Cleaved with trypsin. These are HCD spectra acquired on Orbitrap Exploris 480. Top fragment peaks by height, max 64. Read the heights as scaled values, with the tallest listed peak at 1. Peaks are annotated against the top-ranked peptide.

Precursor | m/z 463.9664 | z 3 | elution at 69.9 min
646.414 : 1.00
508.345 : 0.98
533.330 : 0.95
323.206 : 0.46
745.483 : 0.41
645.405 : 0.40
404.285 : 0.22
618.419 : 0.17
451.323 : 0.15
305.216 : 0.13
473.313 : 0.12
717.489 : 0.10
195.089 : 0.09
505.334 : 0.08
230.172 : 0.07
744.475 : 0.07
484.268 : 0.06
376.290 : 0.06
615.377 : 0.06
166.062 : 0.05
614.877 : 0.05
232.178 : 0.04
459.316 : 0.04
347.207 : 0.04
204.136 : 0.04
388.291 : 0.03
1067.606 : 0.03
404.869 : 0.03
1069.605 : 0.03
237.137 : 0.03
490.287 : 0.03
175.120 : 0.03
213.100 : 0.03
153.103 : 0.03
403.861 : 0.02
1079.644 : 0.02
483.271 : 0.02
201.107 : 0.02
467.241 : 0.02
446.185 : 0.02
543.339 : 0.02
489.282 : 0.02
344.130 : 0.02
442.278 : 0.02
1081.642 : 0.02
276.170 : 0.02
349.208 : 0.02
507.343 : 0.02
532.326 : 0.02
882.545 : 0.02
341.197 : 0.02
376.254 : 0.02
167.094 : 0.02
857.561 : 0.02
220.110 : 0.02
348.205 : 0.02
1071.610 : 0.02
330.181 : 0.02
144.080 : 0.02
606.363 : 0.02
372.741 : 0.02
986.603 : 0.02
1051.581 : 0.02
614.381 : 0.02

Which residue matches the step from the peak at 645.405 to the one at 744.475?
The gap amounts to 99.070; the matching residue is valine (V) at residue mass 99.068.

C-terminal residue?
The residue is lysine (K).

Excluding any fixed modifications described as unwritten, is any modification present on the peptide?
Yes - a TMTpro tag on the N-terminus and a TMTpro tag on K7.

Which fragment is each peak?
451.323 y1+, 508.345 y2+, 645.405 y3+, 323.206 y3++, 744.475 y4+, 372.741 y4++, 857.561 y5+, 986.603 y6+, 404.285 b1+, 533.330 b2+, 646.414 b3+, 745.483 b4+, 882.545 b5+, 376.290 a1+, 505.334 a2+, 618.419 a3+, 717.489 a4+, 167.094 int. HG-CO, 195.089 int. HG, 237.137 int. VH, 305.216 intact tag

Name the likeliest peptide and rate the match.
(tmtpro)-VELVHGK(tmtpro)
Confidence: 0.99

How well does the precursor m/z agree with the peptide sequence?
From the calculated m/z, 463.9618, an error of +9.8 ppm follows.

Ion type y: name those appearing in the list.
y1, y2, y3, y4, y5 and y6.

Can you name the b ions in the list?
b1, b2, b3, b4 and b5.

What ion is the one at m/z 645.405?
m/z 645.405 = y3+; the last 3 residues (HGK), charge 1+.